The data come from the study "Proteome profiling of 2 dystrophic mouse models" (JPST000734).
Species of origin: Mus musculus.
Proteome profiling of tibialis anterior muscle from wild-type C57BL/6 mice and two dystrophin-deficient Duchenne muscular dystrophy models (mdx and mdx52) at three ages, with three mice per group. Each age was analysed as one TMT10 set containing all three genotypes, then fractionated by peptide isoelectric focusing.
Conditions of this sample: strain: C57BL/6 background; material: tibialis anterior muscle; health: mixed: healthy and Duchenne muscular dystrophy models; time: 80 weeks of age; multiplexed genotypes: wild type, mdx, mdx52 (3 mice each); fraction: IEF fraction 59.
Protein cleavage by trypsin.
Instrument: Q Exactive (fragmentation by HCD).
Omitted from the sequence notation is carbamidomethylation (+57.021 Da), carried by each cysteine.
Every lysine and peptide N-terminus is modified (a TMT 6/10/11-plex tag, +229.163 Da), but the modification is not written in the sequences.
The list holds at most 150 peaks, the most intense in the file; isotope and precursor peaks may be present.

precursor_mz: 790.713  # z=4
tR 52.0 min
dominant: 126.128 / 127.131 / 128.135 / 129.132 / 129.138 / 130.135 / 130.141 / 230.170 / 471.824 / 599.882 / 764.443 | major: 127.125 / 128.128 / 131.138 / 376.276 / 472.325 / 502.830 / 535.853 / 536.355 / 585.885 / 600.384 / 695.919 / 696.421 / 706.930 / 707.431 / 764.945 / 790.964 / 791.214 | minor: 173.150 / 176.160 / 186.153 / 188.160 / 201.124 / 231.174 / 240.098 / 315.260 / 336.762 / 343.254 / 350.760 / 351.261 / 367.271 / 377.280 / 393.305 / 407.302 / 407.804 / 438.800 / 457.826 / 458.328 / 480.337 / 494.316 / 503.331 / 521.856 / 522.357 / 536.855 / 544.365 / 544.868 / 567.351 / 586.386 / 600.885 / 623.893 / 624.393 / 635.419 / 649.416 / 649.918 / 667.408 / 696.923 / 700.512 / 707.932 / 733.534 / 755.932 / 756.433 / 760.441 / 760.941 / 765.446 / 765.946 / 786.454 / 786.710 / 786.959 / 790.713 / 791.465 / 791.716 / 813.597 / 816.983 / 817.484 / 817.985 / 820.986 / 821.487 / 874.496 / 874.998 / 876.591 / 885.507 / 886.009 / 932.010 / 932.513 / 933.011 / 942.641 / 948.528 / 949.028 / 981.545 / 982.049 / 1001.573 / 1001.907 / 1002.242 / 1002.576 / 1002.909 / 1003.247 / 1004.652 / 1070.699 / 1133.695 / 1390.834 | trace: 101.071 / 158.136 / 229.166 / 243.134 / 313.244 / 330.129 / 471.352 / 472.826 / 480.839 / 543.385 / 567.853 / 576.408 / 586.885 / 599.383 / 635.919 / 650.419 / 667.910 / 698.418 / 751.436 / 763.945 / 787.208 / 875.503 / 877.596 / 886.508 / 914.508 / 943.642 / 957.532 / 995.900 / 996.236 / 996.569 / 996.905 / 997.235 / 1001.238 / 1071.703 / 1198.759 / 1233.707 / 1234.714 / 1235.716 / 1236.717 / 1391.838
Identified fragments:
imm Q: 101.071
reporter ion: 126.128
reporter ion: 127.125
reporter ion: 127.131
reporter ion: 128.128
reporter ion: 128.135
reporter ion: 129.132
reporter ion: 129.138
reporter ion: 130.135
reporter ion: 130.141
reporter ion: 131.138
SL internal: 201.124
intact tag: 230.170
intact tag 13C: 231.174
LE internal: 243.134
a1: 315.260
VDD internal: 330.129
b1: 343.254
b2++: 350.760
b2++ 13C: 351.261
y2++: 367.271
y1: 376.276
y1 13C: 377.280
b3++: 407.302
b3++ 13C: 407.804
y3++: 438.800
KL internal: 471.352
b4++: 471.824
b4++ 13C: 472.325
b4++ 13C2: 472.826
y4-NH3++: 494.316
y4++: 502.830
y4++ 13C: 503.331
b5++: 535.853
b5++ 13C: 536.355
b5++ 13C2: 536.855
y5++: 567.351
y5++ 13C: 567.853
b6++: 599.882
b6++ 13C: 600.384
b6++ 13C2: 600.885
y6++: 623.893
y6++ 13C: 624.393
b7++: 649.416
b7++ 13C: 649.918
b7++ 13C2: 650.419
y7++: 667.408
y7++ 13C: 667.910
y8++: 695.919
y8++ 13C: 696.421
y8++ 13C2: 696.923
b8-NH3++: 698.418
b2: 700.512
b8++: 706.930
b8++ 13C: 707.431
b8++ 13C2: 707.932
y2: 733.534
y9-H2O++: 751.436
b9-NH3++: 755.932
b9-NH3++ 13C: 756.433
y9++: 760.441
y9++ 13C: 760.941
b9++: 764.443
b9++ 13C: 764.945
b9++ 13C2: 765.446
b9++ 13C3: 765.946
prec-NH3++++: 786.454
prec-NH3++++ 13C: 786.710
prec-NH3++++ 13C2: 786.959
prec-NH3++++ 13C3: 787.208
prec++++: 790.713
prec++++ 13C: 790.964
prec++++ 13C2: 791.214
prec++++ 13C3: 791.465
b3: 813.597
y10++: 816.983
y10++ 13C: 817.484
y10++ 13C2: 817.985
b10++: 820.986
b10++ 13C: 821.487
y11++: 874.496
y11++ 13C: 874.998
y11++ 13C2: 875.503
y3: 876.591
y3 13C: 877.596
b11++: 885.507
b11++ 13C: 886.009
b11++ 13C2: 886.508
y12++: 932.010
y12++ 13C: 932.513
y12++ 13C2: 933.011
b4: 942.641
b4 13C: 943.642
b13-H2O++: 948.528
b13-H2O++ 13C: 949.028
b13++: 957.532
y13++: 981.545
y13++ 13C: 982.049
y4: 1004.652
b5: 1070.699
b5 13C: 1071.703
y5: 1133.695
b6: 1198.759
y8: 1390.834
y8 13C: 1391.838
Rank 1: IKLEQQVDDLEGSLEQE[Methyl]KK
Confidence: fairly confident
Elemental formula: C128[13C]16H243N29[15N]4O44; Theoretical neutral mass: 3158.8210 Da; Intensity explained: 84%; Cleavages seen: 18 of 18; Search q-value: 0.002; Precursor neutral mass: 3158.823 Da